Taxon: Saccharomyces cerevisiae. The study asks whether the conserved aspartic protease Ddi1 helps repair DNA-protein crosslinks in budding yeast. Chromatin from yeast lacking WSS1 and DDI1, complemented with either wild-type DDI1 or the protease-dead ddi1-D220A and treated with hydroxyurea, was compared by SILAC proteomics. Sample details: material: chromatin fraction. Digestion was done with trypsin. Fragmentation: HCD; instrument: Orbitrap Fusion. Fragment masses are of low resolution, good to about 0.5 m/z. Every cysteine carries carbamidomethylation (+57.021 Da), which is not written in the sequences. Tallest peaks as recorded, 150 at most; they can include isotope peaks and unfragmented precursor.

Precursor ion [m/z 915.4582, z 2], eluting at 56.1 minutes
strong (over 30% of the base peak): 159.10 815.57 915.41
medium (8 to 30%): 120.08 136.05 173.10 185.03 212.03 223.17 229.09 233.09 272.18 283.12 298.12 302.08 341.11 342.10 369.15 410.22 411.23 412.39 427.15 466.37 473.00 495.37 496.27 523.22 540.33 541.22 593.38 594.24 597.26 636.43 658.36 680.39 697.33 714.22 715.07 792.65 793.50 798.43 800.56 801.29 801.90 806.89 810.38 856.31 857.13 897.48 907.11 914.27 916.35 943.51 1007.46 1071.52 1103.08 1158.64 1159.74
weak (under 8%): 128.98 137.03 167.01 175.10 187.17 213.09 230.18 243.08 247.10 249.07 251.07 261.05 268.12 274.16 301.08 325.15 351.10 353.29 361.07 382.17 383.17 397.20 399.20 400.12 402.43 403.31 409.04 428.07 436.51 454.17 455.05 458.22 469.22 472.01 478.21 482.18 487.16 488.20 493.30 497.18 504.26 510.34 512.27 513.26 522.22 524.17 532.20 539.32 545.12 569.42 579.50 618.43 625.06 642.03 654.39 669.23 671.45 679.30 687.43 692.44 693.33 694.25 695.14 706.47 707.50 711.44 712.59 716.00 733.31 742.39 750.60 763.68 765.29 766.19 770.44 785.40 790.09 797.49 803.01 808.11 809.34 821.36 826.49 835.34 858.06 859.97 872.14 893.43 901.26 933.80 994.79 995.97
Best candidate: SLPNEMSQNDGFVIIR(+10.01) (near certain)
Mods: a heavy SILAC label on R16 | Mass error: +0.1 ppm | Cleavages seen: 8 of 15 | From protein: DNA-directed RNA polymerase III subunit RPC1 (RPO31, P04051) | Observed mass: 1828.902 Da | Stretches of unproven order: S1-L2, P3-E5, N9-F12
Ion assignments:
immonium F 120.08
a2 173.10
y1 185.03
b3 or y2 298.12
y3 411.23
y4-NH3 493.30
y4 510.34
a5 513.26
b5-H2O 523.22
b5 541.22
y6-NH3 697.33
y14^2 815.57
y8 943.51
y9 1071.52
y10 1158.64
y10 M+1 1159.74